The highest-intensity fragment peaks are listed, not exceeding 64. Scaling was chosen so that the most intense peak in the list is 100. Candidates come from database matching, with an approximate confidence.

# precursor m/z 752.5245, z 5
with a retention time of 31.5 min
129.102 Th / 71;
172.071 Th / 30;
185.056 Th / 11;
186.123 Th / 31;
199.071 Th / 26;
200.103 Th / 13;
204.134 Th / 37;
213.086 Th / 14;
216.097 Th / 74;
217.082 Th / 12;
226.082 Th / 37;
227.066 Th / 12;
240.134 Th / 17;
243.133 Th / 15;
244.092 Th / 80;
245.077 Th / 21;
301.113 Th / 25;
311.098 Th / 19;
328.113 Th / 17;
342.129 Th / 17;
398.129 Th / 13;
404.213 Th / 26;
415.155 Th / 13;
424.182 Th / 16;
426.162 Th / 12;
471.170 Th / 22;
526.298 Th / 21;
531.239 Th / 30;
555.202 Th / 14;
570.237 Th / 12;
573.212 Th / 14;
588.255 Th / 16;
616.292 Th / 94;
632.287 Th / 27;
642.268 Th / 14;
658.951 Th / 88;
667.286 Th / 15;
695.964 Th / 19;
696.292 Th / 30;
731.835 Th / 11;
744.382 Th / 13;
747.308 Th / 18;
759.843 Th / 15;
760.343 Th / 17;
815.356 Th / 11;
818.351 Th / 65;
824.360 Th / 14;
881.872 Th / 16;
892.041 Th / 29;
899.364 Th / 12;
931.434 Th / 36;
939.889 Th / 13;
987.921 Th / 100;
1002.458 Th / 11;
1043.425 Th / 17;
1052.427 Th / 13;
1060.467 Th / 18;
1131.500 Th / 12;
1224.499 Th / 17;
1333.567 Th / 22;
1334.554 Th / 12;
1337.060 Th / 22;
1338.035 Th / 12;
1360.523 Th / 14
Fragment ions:
ion	m/z
y18++	987.921
y6	616.292
y18+++	658.951
b2	244.092
a2	216.097
y1-H2O	129.102
y2	204.134
b2-H2O	226.082
y2-H2O	186.123
internal GN	172.071
y4	404.213
b3	301.113
y24++	1337.060
y12	1333.567
internal PEDE	471.170
internal ED	245.077
internal PED	342.129
y14++ M+1	760.343
internal PDD	328.113
y19-H2O++	1043.425
y16++	881.872
y16+++	588.255
y12++	667.286
internal LE	243.133
y14++	759.843
internal PD	213.086
internal PDDEGK	642.268
y15++	824.360
b4-NH3	398.129
b4	415.155
y19++	1052.427
y7	744.382
b2-NH3	227.066
y10	1131.500
internal ED-CO	217.082
internal PEDEV	570.237
y15-H2O++	815.356
y9	1002.458
Proposed peptide: NEGNLENEGKPEDEVEPDDEGKSDEEEKPDAEGK isolated at M+1
Confidence: probable
Calculated monoisotopic mass: 3756.5882 Da; Share of listed intensity explained: 68%; Bonds covered: 16 of 33; Source protein: Transcription elongation factor A protein-like 6 (TCEAL6, Q6IPX3); Position in protein: 8-41; Taxon: Homo sapiens; Observed mass: 3757.586 Da (M+1 peak); Residues the ladder does not order: N1-E2, L5-K10, P11-V15, P17-D18, G21-K22, S23-D24, P29-D30, A31-E32, G33-K34

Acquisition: The sample originates from Homo sapiens. The digesting enzyme was trypsin. Fragmentation mode: HCD.